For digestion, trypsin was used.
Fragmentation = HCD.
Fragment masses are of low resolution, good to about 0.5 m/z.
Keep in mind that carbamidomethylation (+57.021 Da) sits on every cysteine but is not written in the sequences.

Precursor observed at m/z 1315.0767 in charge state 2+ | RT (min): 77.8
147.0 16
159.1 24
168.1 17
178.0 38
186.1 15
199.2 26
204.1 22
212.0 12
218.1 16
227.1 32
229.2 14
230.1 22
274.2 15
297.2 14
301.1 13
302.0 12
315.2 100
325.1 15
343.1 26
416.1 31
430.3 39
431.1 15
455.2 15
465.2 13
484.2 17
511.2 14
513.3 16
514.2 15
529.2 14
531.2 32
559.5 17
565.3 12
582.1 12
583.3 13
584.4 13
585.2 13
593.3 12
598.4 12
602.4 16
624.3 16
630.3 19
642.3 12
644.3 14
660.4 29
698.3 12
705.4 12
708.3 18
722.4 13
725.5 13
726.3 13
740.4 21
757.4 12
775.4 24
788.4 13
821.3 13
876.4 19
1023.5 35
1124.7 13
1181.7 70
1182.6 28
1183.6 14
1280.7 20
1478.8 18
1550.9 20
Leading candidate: LLN(deam)NWDVCADM(ox)VGTFTDTEDPAK (tentative); LLNN(deam)WDVCADM(ox)VGTFTDTEDPAK (tentative)
Measured neutral mass: 2628.139 Da
Annotated peaks for the first candidate:
y(3) 315.2
y(11) 1181.7
y(4) 430.3
y(9) 1023.5
b(2) 227.1
y(6) 660.4
y(11) isotope 1182.6
a(2) 199.2
W immonium 159.1
y(7) 775.4
b(6)-NH3 740.4
y(12) 1280.7
y(8) 876.4
y(5) 559.5
y(1) 147.0
y(2) 218.1
b(5)-H2O 624.3
b(3)-NH3 325.1
y(4) isotope 431.1
y(3)-H2O 297.2
y(10) 1124.7
b(6) 757.4
b(5) 642.3